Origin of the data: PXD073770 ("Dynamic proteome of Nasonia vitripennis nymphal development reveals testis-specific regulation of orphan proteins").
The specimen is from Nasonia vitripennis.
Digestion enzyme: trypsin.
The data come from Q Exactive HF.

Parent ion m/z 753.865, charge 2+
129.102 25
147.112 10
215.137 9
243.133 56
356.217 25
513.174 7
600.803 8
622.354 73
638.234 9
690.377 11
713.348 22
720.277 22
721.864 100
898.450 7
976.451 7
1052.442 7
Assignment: IELVGDRDSNNM(+15.99)K
Estimated confidence: 0.90
Not ruled out: none
Modifications: oxidation on M12
Molecular formula: C60H103N19O24S
Calculated monoisotopic mass: 1505.7144 Da
Explained intensity: 60%
Bond coverage: 5 of 12
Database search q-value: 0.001
Order not fixed by the main ion series: I1-E2, G5-D8, S9-M12
Fragment ions: prec-CH4SO(2+) (721.864); b2 (243.133); y1-H2O (129.102); b3 (356.217); y1 (147.112); a2 (215.137); y9 (1052.442); b8 (898.450)